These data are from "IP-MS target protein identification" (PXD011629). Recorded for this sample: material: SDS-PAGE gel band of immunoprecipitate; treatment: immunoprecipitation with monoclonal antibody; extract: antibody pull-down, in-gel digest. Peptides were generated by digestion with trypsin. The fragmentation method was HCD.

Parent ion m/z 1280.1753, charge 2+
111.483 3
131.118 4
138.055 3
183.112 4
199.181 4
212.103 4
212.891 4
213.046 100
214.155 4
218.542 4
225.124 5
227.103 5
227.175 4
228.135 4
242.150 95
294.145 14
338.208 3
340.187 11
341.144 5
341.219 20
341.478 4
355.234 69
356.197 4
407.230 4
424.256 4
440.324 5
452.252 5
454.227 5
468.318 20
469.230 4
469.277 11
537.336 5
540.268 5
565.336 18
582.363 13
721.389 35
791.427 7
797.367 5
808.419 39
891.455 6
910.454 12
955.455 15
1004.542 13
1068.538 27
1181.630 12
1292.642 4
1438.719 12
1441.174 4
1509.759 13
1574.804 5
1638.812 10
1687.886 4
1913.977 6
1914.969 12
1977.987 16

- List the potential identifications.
  - LQLLNPEIEAEQILM[Oxidation]SPNSYIK, probability 99%

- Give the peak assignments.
  199.181 internal-LL-CO; 212.103 internal-NP; 214.155 a2; 225.124 b2-NH3; 227.103 internal-PE; 227.175 internal-LL; 228.135 internal-LN; 242.150 b2; 338.208 b3-NH3; 340.187 internal-PEI; 341.144 internal-NPE; 341.219 internal-LLN; 355.234 b3; 440.324 a4; 454.227 internal-LNPE; 468.318 b4; 469.230 internal-PEIE; 469.277 internal-QLLN; 540.268 internal-PEIEA; 565.336 b5-NH3; 582.363 b5; 721.389 y6; 791.427 b7-NH3; 808.419 y7; 891.455 y8-CH4SO; 955.455 y8; 1004.542 y9-CH4SO; 1068.538 y9; 1181.630 y10; 1292.642 y11-NH3; 1438.719 y12; 1509.759 y13; 1574.804 y14-CH4SO; 1638.812 y14; 1687.886 y15-CH4SO; 1913.977 y17-CH4SO; 1914.969 y17-CH4SO 13C; 1977.987 y17